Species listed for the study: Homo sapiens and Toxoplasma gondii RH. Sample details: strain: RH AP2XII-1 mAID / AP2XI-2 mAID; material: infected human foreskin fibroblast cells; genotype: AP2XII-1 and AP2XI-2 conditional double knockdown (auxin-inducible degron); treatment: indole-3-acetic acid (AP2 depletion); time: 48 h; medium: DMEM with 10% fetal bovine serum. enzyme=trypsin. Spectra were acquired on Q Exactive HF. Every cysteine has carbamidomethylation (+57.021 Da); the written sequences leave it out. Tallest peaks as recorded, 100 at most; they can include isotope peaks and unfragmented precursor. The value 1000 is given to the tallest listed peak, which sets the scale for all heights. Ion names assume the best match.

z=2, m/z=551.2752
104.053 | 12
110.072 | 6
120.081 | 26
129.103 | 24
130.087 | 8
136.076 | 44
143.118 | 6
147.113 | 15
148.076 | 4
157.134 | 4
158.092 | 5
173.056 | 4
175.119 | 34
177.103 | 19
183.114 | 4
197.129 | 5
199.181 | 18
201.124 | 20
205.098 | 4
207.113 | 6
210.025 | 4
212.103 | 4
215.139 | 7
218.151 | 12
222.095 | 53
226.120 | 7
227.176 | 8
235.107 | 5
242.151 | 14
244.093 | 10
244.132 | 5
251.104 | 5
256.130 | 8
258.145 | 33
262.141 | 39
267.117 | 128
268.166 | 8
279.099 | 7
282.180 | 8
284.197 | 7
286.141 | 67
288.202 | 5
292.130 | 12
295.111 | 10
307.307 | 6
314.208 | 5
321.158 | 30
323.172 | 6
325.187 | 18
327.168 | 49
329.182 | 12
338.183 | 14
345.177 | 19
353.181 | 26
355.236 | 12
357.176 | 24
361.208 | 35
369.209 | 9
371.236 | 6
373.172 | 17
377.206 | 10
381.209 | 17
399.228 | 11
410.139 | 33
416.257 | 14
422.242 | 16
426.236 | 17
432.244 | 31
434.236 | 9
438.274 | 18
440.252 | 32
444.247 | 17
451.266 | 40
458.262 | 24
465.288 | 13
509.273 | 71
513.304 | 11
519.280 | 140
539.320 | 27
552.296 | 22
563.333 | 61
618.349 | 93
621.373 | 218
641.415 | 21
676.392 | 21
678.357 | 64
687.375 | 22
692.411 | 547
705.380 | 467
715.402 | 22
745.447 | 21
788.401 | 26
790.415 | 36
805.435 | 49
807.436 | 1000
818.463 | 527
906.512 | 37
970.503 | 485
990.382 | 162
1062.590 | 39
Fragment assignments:
m/z 175.119: y1
m/z 338.183: y2
m/z 451.266: y3
m/z 621.373: y5
m/z 692.411: y6
m/z 807.436: y7
m/z 970.503: y8
m/z 295.111: b2
m/z 410.139: b3
m/z 158.092: y1-17
m/z 321.158: y2-17
m/z 434.236: y3-17
m/z 790.415: y7-17
m/z 267.117: a2
m/z 199.181: internal LI-28
m/z 227.176: internal LI
m/z 242.151: internal AGL
m/z 244.093: internal DAG
m/z 251.104: internal YD-28
m/z 279.099: internal YD
m/z 284.197: internal GLI
m/z 355.236: internal AGLI
m/z 357.176: internal DAGL
m/z 104.053: imm. M
m/z 136.076: imm. Y
Match: MYDAGLIYR
Confidence in the match: secure
Modifications: none; Molecular formula: C50H76N12O14S; Bonds covered: 7 of 8; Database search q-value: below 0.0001; Observed mass: 1100.536 Da; Order not fixed by the main ion series: G5-L6